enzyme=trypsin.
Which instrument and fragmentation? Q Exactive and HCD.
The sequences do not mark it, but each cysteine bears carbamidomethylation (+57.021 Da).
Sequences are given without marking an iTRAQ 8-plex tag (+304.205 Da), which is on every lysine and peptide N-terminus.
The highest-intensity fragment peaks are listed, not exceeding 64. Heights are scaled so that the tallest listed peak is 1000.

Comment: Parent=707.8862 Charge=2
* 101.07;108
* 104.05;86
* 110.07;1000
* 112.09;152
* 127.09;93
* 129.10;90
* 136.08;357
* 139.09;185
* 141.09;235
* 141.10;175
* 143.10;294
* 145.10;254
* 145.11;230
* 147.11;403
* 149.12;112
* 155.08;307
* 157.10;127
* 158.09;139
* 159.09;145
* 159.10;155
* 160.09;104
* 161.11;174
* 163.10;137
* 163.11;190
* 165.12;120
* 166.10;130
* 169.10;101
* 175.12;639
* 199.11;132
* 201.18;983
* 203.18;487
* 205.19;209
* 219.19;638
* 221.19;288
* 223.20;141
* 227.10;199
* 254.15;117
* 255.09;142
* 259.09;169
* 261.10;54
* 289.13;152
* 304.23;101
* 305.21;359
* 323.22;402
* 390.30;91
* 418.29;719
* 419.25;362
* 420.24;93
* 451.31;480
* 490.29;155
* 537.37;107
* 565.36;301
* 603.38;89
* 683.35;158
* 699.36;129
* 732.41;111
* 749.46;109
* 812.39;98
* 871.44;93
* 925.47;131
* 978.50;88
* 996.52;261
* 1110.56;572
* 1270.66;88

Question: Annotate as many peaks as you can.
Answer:
y1 175.12
y5 683.35
y6 812.39
y7 925.47
b1 419.25
b2 490.29
b3 603.38
b4 732.41
b6 996.52
y1-NH3 158.09
y2-NH3 289.13
b6-H2O 978.50
precursor-NH3(2+) 699.36
immonium M 104.05
immonium R-NH3 112.09
immonium Y 136.08
cleaved tag 305.21

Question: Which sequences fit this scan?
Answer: NALQ(deam)TYIMR [almost certain]

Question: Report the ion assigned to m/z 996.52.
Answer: The ion at m/z 996.52 is b6, corresponding to the first 6 residues (NALQTY), charge 1+.

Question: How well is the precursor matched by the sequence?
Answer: The mass error is -1.0 ppm, as the calculated m/z is 707.8869.